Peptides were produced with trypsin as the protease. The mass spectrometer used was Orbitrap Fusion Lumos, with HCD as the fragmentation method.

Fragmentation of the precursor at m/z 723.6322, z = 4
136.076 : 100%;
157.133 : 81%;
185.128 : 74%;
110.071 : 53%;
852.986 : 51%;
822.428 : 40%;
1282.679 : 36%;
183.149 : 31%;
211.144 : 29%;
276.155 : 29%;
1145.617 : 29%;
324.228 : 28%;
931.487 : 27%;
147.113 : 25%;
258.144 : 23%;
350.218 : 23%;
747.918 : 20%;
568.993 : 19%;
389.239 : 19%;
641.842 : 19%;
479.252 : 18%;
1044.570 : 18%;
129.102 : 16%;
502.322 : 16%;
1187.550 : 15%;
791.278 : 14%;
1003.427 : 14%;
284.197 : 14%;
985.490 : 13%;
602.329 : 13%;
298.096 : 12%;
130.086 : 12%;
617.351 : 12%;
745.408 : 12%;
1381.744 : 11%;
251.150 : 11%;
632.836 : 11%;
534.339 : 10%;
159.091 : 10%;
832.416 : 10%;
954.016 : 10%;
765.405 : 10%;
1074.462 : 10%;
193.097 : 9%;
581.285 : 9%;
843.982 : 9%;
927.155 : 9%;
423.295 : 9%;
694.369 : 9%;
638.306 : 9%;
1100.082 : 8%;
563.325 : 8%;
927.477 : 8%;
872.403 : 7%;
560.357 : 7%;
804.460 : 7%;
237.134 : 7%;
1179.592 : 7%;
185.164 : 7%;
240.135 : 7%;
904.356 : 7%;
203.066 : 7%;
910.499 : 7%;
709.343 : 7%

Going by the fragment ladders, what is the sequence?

The uncharged mass of the precursor at m/z 723.6322 (4+) is 2890.500 Da.

y ions in order from the C-terminus, measured from water plus a proton (19.018):
y1 147.113: +128.095 = K
y2 276.155: +129.042 = E
y3 389.239: +113.084 = L/I
y4 502.322: +113.083 = L/I
y5 617.351: +115.029 = D
y6 745.408: +128.057 = Q
y7 931.487: +186.079 = W
y8 1044.570: +113.083 = L/I
y9 1145.617: +101.047 = T
y10 1282.679: +137.062 = H
y11 1381.744: +99.065 = V
MH+ - last y ion: 1509.76 = a gap, left open

b series | from N-terminus | start H+ (1.007):
b2 185.128: +184.121 = a mass that would fit A + L/I
b3 284.197: +99.069 = V
b5 534.339: +250.142 = a mass that would fit H + L/I
b6 694.369: +160.030 = C(+57.02)
b7 765.405: +71.036 = A
b8 822.428: +57.023 = G
b9 985.490: +163.062 = Y
b11 1187.550: +202.060 = a mass that would fit A + M, or D + S

b 1187.550 plus y 1381.744 differs from the neutral mass plus two protons by 323.22 = a gap, left open

These steps get as far as [184.121 Da]V[250.142 Da]C[+57.0215]AGY[202.060 Da][323.22 Da]VHTLWQDLLEK, leaving the gaps open. Read L as L or I.

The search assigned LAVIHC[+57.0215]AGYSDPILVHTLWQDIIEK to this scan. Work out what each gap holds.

LA accounts for the 184.121 gap (calc. 184.121).
IH accounts for the 250.142 gap (calc. 250.143).
SD accounts for the 202.060 gap (calc. 202.059).
PIL accounts for the 323.22 gap (calc. 323.221).
Calculated mass 2890.505 Da; observed 2890.500 Da.

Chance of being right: 99%
Assignments:
110.07  imm(H)
129.10  y_1-H2O
130.09  y_1-NH3
136.08  imm(Y)
147.11  y_1
157.13  a_2
159.09  imm(W)
183.15  PI-CO internal
185.13  b_2
203.07  SD internal
211.14  PI internal
237.13  VH internal
251.15  IH internal
258.14  y_2-H2O
276.16  y_2
284.20  b_3
298.10  HC[+57.0215] internal
324.23  PIL internal
350.22  VIH internal
389.24  y_3
423.30  PILV internal
502.32  y_4
534.34  b_5
560.36  PILVH internal
568.99  y_14^3
617.35  y_5
632.84  y_10-H2O^2
641.84  y_10^2
694.37  b_6
745.41  y_6
747.92  y_12^2
765.41  b_7
804.46  y_13^2
822.43  b_8
832.42  y_21^3
843.98  y_14-H2O^2
852.99  y_14^2
910.50  y_15^2
931.49  y_7
954.02  y_16^2
985.49  b_9
1044.57  y_8
1145.62  y_9
1179.59  y_20^2
1187.55  b_11
1282.68  y_10
1381.74  y_11